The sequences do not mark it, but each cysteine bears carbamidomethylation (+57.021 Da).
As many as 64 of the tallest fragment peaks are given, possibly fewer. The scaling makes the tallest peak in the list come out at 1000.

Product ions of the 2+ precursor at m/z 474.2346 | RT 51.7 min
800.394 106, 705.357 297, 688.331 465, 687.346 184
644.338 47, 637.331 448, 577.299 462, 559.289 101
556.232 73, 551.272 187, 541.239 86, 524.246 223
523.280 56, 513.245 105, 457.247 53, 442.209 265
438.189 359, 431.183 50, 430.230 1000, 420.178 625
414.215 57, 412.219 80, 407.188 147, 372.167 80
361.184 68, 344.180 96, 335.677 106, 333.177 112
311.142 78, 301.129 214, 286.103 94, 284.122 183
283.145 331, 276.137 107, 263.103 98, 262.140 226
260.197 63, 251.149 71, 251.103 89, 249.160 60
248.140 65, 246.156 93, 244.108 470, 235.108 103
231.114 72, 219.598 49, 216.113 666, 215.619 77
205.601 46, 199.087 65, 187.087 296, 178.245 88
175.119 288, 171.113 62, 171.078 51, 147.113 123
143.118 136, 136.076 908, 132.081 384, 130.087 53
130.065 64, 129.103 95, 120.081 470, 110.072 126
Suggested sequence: FYLYADR
Match confidence: 0.99
Modifications: none
Theoretical neutral mass: 946.4549 Da
Matched intensity: 24%
Backbone bonds with an ion: 5 of 6
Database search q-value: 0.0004
Fragment annotation: imm Y at 136.076, imm F at 120.081, y5 at 637.331, a2 at 283.145, y1 at 175.119, y4 at 524.246, y6 at 800.394, b2 at 311.142, y3 at 361.184
Looks chimeric with: GWQFPADK/2 at m/z 474.73, with y1 at 147.113, b2 at 244.108, y2 at 262.140, y3 at 333.177, b3 at 372.167, y4 at 430.230, y5 at 577.299, y6 at 705.357

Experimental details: Biological source: Moorella thermoacetica ATCC 39073. Sample details: strain: ATCC 39073. Proteins were digested with trypsin. The instrument was Orbitrap Fusion Lumos, and the fragmentation method was HCD.